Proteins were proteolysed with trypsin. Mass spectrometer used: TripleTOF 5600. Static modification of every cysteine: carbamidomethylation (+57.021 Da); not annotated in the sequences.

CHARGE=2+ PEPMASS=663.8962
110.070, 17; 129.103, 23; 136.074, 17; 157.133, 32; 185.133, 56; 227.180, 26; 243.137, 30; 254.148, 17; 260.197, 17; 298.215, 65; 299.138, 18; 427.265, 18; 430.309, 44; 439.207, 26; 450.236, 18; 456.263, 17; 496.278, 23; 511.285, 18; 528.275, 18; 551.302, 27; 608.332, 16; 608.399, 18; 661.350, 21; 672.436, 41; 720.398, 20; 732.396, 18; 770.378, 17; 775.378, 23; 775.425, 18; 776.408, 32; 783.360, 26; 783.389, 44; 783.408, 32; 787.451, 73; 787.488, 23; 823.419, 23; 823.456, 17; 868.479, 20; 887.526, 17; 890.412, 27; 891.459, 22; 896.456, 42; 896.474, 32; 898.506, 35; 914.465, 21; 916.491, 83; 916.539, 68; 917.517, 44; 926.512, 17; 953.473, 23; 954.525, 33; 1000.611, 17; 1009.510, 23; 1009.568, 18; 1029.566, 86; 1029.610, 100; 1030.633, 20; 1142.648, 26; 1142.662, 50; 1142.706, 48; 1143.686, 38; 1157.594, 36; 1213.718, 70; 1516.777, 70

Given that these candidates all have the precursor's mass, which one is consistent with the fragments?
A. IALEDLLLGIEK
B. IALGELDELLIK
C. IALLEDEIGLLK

C fits best. For the b and y ions, the match counts are 5 for A, 6 for B and 10 for C.

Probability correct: 0.99
Labelled peaks: y9 1029.57, y8 916.49, y7 787.45, y11 1213.72, b3 298.22, y10 1142.66, y4 430.31, y6 672.44, y8-H2O 898.51, b9 954.53, a2 157.13, y1-H2O 129.10, y8-NH3^2 450.24, y2 260.20